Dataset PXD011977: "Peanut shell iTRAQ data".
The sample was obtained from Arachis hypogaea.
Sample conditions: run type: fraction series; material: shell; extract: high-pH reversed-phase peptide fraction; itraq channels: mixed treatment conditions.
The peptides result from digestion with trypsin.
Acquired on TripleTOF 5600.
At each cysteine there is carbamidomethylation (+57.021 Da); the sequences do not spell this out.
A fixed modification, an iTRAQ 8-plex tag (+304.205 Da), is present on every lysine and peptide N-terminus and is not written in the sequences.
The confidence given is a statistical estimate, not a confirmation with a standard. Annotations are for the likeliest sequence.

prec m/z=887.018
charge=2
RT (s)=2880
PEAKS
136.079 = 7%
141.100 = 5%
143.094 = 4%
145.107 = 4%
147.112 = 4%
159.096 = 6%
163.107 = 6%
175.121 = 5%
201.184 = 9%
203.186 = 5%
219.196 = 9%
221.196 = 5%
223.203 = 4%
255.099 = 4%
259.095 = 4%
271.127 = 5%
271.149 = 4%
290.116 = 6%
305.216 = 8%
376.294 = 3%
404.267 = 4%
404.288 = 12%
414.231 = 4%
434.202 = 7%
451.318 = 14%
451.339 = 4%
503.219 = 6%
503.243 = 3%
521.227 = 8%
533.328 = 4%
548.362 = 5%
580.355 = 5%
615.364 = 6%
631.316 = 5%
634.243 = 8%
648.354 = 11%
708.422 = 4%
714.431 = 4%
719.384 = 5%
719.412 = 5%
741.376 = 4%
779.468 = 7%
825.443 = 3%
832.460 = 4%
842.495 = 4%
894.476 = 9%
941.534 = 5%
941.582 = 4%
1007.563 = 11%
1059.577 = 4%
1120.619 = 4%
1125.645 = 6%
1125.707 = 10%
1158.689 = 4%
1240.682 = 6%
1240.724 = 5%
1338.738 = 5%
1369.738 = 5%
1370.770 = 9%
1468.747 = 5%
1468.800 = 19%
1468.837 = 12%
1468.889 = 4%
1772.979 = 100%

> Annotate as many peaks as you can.
y1+ = 175.121; cleaved tag = 305.216; a1+ = 376.294; b1+ = 404.288; b2+ = 533.328; y5+ = 615.364; b3+ = 648.354; y6+ = 714.431; b4+ = 719.384; y7-NH3+ = 825.443; b5+ = 832.460; y7+ = 842.495; b8+ = 1158.689; y11+ = 1240.682; y12+ = 1369.738

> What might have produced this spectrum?
  VEDAIVQVLAQQR [0.99]

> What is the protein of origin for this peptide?
peptidylprolyl isomerase (Ahy_A09g041695, A0A445BDL3), residues 366 to 378; number of other genes with the same peptide: 2.

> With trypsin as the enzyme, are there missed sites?
Zero.

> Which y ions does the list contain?
y1, y5, y6, y7, y11 and y12.